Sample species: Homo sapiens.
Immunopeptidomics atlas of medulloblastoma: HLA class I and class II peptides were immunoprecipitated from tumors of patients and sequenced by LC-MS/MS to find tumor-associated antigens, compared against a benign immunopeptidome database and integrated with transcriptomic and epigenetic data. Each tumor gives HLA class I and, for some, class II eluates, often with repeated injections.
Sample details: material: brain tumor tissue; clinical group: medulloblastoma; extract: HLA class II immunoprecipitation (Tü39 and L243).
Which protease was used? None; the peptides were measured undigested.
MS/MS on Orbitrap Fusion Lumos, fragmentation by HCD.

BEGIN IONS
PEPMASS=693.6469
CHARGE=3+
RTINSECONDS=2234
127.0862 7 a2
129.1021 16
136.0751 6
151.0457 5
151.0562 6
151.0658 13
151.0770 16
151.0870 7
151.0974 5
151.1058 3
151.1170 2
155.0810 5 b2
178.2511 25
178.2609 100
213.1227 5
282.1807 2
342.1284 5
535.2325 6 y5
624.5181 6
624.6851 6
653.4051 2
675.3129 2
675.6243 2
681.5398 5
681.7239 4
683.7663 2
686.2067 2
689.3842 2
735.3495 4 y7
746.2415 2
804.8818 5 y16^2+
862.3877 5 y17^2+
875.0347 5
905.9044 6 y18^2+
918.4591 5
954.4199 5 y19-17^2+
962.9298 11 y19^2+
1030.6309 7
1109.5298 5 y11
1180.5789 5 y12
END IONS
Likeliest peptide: GPNSDGSFHASSSLTVKSGDE, very likely, 90%
Elemental formula: C85H131N25O36 | Calculated monoisotopic mass: 2077.9189 Da | Precursor mass error: +0.0 ppm | Intensity explained: 19% | Cleavages seen: 8 of 20 | From protein: IgG receptor FcRn large subunit p51 (FCGRT, P55899) | Residues: 250-270 | Protein's organism: Homo sapiens | Measured neutral mass: 2077.919 Da | Stretches of unproven order: G1-P2, G6-H9, S11-L14, T15-V16, K17-E21